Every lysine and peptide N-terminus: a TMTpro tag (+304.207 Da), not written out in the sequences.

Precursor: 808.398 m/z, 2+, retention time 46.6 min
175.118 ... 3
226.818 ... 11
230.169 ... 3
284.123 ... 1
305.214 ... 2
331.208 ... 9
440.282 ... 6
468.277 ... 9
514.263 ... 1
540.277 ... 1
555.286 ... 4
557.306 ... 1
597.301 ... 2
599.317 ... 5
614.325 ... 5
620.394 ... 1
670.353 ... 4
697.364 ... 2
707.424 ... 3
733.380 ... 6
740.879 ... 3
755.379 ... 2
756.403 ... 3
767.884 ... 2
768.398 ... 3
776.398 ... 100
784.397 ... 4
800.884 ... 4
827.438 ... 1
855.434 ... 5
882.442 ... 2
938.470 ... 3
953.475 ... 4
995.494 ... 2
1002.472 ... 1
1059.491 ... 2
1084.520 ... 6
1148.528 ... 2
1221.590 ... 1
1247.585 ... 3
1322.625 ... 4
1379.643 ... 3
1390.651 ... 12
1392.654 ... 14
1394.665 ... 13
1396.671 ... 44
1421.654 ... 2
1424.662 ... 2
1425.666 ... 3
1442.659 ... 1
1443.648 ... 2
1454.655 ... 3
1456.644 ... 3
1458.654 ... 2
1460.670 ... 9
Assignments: 175.118 = y1; 305.214 = intact tag; 331.208 = y3; 440.282 = a1; 468.277 = b1; 540.277 = y5-NH3; 557.306 = y5; 597.301 = y6-NH3; 599.317 = b2; 614.325 = y6; 670.353 = b3; 697.364 = y7-CH4SO; 756.403 = a4; 768.398 = y8-CH4SO; 776.398 = p-CH4SO^2+; 784.397 = b4; 827.438 = a5; 855.434 = b5; 882.442 = y9-CH4SO; 938.470 = b6-CH4SO; 953.475 = y10-CH4SO; 995.494 = b7-CH4SO; 1002.472 = b6; 1059.491 = b7; 1084.520 = y11-CH4SO; 1148.528 = y11; 1221.590 = b9-CH4SO; 1424.662 = b11-NH3; 1425.666 = b11-NH3 isotope
Ranking:
  YMANAM[Oxidation]GPEGVR (0.99)
Elemental formula: C62[13C]7H111N17[15N]2O21S2
Calculated monoisotopic mass: 1614.7819 Da
Intensity explained: 56%
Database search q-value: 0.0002

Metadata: Protein cleavage by trypsin. The spectra were recorded on Orbitrap Fusion Lumos.